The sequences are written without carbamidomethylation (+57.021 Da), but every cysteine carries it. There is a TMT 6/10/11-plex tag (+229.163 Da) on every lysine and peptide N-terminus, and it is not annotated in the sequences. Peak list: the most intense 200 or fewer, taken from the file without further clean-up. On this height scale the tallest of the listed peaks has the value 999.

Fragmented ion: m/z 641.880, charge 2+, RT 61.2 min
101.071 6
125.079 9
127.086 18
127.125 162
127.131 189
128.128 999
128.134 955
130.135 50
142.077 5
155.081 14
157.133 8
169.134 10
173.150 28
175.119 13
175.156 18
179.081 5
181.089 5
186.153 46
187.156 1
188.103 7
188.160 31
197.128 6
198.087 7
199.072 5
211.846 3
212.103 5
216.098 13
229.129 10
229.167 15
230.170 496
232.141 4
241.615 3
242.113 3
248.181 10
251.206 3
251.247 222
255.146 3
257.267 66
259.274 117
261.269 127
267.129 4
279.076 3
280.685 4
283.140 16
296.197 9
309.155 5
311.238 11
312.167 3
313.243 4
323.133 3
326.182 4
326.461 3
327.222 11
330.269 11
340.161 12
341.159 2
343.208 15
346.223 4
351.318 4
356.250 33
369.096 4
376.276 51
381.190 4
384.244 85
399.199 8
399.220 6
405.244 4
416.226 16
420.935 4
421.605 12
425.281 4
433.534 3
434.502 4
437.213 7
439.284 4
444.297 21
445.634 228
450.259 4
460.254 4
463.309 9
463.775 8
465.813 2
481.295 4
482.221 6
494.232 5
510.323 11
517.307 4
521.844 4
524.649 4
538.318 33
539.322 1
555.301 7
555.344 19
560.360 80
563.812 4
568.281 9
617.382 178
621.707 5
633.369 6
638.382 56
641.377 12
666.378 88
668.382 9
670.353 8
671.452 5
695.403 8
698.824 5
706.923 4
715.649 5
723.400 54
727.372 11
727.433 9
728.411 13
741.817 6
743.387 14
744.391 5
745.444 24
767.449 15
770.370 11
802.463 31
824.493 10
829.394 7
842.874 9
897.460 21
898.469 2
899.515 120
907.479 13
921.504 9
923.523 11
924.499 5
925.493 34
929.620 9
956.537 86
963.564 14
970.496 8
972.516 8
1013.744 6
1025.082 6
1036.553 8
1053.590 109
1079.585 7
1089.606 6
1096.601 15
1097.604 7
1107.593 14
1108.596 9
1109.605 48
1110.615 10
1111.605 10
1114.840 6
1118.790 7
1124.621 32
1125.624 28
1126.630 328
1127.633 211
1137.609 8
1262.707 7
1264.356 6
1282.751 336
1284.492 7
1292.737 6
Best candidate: PGPGQGPSK [99%]
Chemical formula: C51[13C]8H97N13[15N]2O16
Monoisotopic mass: 1281.7447 Da
Bond coverage: 8 of 8
Taxon: Mytilus galloprovincialis
Measured neutral mass: 1281.745 Da
Residues the ladder does not order: none
Ions assigned: 376.28: y1, 463.31: y2, 560.36: y3, 617.38: y4, 745.44: y5, 802.46: y6, 899.52: y7, 450.26: y7^2, 956.54: y8, 327.22: b1, 384.24: b2, 481.30: b3, 538.32: b4, 666.38: b5, 723.40: b6, 907.48: b8, 727.43: y5-18, 728.41: y5-17, 356.25: a2, 510.32: a4, 638.38: a5, 695.40: a6, 633.37: precursor-17^2, 1282.75: precursor, 212.10: int. GPG, 242.11: int. GPS, 283.14: int. PGQ, 340.16: int. GPGQ, 437.21: int. PGQGP, 101.07: imm Q, 230.17: tag ion, 127.13: tag reporter, 127.13: tag reporter, 128.13: tag reporter, 128.13: tag reporter, 130.14: tag reporter, 539.32: b4 13C

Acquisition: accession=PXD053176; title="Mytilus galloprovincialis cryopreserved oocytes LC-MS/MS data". The specimen is from Mytilus galloprovincialis. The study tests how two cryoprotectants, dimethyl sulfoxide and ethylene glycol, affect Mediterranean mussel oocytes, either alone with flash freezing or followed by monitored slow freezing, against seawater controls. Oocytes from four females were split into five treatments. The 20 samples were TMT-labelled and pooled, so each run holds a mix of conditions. Sample details: material: oocytes; multiplexed conditions: seawater control, DMSO 1.5 M, ethylene glycol 1.5 M, each cryoprotectant with flash freezing or monitored slow freezing; fraction: 5. The enzyme used for digestion was trypsin. The experiment used LTQ Orbitrap Elite as its mass spectrometer.